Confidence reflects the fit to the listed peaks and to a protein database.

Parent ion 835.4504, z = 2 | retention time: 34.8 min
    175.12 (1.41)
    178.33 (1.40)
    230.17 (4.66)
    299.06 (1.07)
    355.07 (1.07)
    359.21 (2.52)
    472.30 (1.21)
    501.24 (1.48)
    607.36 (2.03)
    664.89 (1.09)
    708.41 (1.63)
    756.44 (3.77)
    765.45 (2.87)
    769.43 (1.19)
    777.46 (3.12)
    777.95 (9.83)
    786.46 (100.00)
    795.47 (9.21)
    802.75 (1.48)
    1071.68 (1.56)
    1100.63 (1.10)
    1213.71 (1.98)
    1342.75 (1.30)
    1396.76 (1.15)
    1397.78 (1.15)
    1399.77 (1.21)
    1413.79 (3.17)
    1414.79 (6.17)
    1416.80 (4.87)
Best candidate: (+229.16)-EILK(+229.16)EQES(+79.97)R
Probability correct: 99%
Competing matches: nothing close
Mods: a TMT 6/10/11-plex tag on the N-terminus, a TMT 6/10/11-plex tag on K4 and phosphorylation on S8
Calculated mass: 1668.8853 Da
Precursor mass error: +0.5 ppm
Protein match: Parkinson disease protein 7 homolog (Park7, Q99LX0)
Location: 90-98
Organism: Mus musculus
Precursor neutral mass: 1668.886 Da
Peaks accounted for:
y_1: 175.12
cleaved tag: 230.17
b_1: 359.21
b_2: 472.30
y_4-H3PO4: 501.24
y_8-H3PO4++: 607.36
b_7++: 664.89
prec-H3PO4++: 786.46
b_5: 1071.68
y_7-H3PO4: 1100.63
y_8-H3PO4: 1213.71

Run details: Species of origin: Mus musculus. Sample conditions: strain: C57BL/6J; material: quadriceps muscle; extract: TiO2 phosphopeptide enrichment (acetyl-lysine flow-through); sex: female; mixed groups: young, aged, aged + Corylin, pooled reference. The digesting enzyme was trypsin. Analysis was carried out on Orbitrap Fusion Lumos.